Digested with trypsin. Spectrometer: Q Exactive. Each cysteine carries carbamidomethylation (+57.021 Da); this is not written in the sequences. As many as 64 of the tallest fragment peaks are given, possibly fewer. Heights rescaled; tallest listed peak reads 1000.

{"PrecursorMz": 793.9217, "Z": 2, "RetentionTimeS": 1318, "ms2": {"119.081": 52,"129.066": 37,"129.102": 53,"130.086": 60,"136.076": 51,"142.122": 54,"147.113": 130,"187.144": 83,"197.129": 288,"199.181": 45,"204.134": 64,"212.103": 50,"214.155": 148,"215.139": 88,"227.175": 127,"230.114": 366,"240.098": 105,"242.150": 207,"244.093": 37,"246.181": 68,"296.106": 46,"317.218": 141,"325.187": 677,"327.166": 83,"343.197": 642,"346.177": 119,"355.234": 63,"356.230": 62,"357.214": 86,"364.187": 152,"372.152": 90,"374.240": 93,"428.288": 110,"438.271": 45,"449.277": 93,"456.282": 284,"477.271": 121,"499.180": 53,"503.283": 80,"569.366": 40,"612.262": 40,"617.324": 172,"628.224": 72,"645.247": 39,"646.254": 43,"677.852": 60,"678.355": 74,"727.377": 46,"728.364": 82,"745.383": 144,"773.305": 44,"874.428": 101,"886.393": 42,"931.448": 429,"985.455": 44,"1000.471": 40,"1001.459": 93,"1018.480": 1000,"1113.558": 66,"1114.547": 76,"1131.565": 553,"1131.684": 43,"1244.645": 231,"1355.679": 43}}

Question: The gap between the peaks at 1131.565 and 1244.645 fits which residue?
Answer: The interval measures 113.080 and matches leucine or isoleucine (L/I), residue mass 113.084.

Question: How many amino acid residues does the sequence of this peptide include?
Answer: 14 residues in total.

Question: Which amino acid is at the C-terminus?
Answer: Lysine [K].

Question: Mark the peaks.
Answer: 1018.480 y_9+ | 325.187 b_3-H2O+ | 343.197 b_3+ | 1131.565 y_10+ | 931.448 y_8+ | 230.114 internal-TQ | 197.129 b_2-H2O+ | 456.282 b_4+ | 1244.645 y_11+ | 242.150 internal-QL | 617.324 y_5+ | 214.155 internal-QL-CO | 745.383 y_6+ | 147.113 y_1+ | 227.175 internal-LL | 428.288 a_4+ | 874.428 y_7+ | 1001.459 y_9-NH3+ | 374.240 y_3+ | 372.152 internal-EQN | 215.139 b_2+ | 357.214 y_3-NH3+ | 187.144 a_2+ | 728.364 y_6-NH3+ | 503.283 y_4+ | 1114.547 y_10-NH3+ | 678.355 y_12-H2O++ isotope | 246.181 y_2+ | 1113.558 y_10-H2O+ | 355.234 internal-QLL | 356.230 y_3-H2O+ | 677.852 y_12-H2O++ | 130.086 y_1-NH3+ | 129.102 y_1-H2O+ | 212.103 internal-TQ-H2O | 727.377 y_6-H2O+ | 438.271 b_4-H2O+ | 199.181 internal-LL-CO | 1355.679 y_12-NH3+ | 569.366 b_5+ | 1000.471 y_9-H2O+ | 244.093 internal-NE

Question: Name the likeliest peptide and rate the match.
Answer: ITQLLSGEQNEQVK [confident, 99%]